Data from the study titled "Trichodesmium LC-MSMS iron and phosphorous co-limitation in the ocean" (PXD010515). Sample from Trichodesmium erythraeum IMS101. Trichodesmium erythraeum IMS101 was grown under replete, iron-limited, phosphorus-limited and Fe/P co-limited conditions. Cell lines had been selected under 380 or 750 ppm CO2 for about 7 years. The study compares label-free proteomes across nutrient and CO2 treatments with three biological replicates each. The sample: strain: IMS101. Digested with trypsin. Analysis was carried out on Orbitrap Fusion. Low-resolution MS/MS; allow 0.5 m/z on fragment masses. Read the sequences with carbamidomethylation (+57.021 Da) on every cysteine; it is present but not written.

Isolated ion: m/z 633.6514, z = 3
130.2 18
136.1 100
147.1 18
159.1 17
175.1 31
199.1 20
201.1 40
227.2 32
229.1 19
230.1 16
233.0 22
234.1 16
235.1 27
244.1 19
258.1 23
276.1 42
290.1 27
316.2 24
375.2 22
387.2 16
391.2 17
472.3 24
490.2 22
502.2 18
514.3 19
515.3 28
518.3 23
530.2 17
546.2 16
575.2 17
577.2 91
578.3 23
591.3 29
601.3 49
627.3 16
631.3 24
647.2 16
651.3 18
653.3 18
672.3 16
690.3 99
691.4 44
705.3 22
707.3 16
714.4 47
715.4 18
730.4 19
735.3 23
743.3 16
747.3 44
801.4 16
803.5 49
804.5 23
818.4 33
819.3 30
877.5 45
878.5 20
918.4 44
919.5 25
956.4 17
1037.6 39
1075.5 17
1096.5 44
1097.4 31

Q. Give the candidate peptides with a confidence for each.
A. FKDINEAYDILSDVEK, 99%

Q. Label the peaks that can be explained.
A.
136.1	immonium Y
147.1	y1
258.1	b2-H2O or y2-H2O
276.1	y2 or b2
375.2	y3
391.2	b3
490.2	y4
577.2	y5
578.3	y5 13C
690.3	y6
691.4	y6 13C
705.3	b12++
747.3	b6
801.4	b7-NH3
803.5	y7
804.5	y7 13C
818.4	b7
918.4	y8
919.5	y8 13C
1096.5	b9
1097.4	b9 13C

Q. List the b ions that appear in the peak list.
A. b3, b6, b7, b9 and b12.

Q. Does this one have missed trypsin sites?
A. Yes: after K2 (1 in all).

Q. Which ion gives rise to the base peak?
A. The peak at m/z 136.1 is assigned to immonium Y, which represents the immonium ion of tyrosine.

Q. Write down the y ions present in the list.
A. y1, y3, y4, y5, y6, y7 and y8.